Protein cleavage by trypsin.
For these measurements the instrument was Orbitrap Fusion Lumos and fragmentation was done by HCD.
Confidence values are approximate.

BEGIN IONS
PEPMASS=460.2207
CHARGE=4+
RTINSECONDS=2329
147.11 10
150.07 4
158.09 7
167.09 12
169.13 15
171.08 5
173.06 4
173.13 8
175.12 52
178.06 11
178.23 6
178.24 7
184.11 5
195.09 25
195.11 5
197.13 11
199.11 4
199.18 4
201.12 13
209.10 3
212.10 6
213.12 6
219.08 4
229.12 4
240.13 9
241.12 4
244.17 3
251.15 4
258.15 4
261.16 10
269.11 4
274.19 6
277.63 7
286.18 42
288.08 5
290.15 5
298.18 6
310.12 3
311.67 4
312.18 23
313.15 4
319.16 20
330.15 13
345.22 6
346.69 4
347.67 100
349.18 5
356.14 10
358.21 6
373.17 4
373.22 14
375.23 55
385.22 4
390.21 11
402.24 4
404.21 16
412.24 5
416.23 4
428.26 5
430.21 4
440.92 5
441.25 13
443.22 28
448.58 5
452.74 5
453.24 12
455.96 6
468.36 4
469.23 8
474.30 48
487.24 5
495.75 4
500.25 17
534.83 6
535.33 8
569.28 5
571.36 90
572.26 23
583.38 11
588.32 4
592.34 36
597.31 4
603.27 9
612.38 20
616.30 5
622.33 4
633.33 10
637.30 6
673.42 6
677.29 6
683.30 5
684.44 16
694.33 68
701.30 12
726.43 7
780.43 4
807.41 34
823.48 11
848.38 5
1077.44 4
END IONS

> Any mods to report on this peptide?
Negative.

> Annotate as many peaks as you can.
175.12 y1+, 312.18 y2+, 443.22 y3+, 572.26 y4+, 701.30 y5+, 848.38 y6+, 1077.44 y8+, 603.27 y9++, 258.15 b2+, 373.17 b3+, 633.33 b5+, 495.75 b8++, 569.28 b9++, 158.09 y1-NH3+, 277.63 y4-H2O++, 683.30 y5-H2O+, 240.13 b2-H2O+, 241.12 b2-NH3+, 356.14 b3-NH3+, 469.23 b4-NH3+, 616.30 b5-NH3+, 430.21 b7-NH3++, 487.24 b8-NH3++, 455.96 precursor-NH3++++

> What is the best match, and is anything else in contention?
{"KEDIFKDNFEEMHR": 0.99}
Probably co-isolated: GHDRLDLPVTVR (3+, m/z 459.93): 195.09 b2+, 274.19 y2+, 310.12 b3+, 375.23 y3+, 474.30 y4+, 571.36 y5+, 684.44 y6+, 694.33 b6+, 807.41 b7+